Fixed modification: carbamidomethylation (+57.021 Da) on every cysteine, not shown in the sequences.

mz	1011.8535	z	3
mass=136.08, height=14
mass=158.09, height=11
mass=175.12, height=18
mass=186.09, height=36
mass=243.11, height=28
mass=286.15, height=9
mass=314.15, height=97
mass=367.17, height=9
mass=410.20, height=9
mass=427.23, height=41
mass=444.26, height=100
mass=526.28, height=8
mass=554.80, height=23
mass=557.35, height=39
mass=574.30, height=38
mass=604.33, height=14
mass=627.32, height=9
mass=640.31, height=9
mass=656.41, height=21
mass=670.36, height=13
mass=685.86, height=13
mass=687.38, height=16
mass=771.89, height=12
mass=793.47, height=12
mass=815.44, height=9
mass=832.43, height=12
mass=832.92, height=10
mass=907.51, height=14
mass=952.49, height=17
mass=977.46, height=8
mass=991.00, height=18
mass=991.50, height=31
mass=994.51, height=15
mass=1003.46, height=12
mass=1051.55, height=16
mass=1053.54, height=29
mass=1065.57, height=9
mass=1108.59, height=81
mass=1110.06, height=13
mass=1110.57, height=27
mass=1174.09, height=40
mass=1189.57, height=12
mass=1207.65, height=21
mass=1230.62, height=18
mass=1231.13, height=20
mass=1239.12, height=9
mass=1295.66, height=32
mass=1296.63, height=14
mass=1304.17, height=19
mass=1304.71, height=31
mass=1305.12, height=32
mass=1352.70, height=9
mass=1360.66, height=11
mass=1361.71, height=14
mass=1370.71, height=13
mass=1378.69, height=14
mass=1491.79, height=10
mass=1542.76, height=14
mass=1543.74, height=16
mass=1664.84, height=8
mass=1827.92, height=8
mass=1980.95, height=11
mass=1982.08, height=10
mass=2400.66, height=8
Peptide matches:
  NAGAIFIGAHTPEVIGDYVGGSNHVLPTAR, very high
Error: -2.7 ppm
Matched intensity: 77%
Measured neutral mass: 3032.539 Da
Order not shown by the fragments: N1-A2, G8-A9, P12-V14, G16-D17, G21-S22, P27-A29
Explained peaks:
175.12: y1
444.26: y4
656.41: y6
793.47: y7
907.51: y8
1051.55: y10
526.28: y10 2+
1108.59: y11
554.80: y11 2+
1207.65: y12
604.33: y12 2+
1370.71: y13
685.86: y13 2+
1542.76: y15
771.89: y15 2+
991.00: y19 2+
1110.06: y21 2+
1174.09: y23 2+
1230.62: y24 2+
1304.17: y25 2+
186.09: b2
243.11: b3
314.15: b4
427.23: b5
574.30: b6
687.38: b7
815.44: b9
952.49: b10
1053.54: b11
1378.69: b14
1491.79: b15
832.43: b17 2+
1189.57: b24 2+
1239.12: b25 2+
1295.66: b26 2+
1352.70: y13-H2O
410.20: b5-NH3
670.36: b7-NH3
158.09: a2
367.17: internal GAHT
136.08: imm(Y)
991.50: y19 2+ M+1
1110.57: y21 2+ M+1

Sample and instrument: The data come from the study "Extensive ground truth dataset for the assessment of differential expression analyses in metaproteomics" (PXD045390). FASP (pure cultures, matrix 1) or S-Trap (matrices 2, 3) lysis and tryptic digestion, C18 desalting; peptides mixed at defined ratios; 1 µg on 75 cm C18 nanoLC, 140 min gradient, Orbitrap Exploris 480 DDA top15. The digesting enzyme was trypsin. The instrument was Orbitrap Exploris 480, and the fragmentation method was HCD.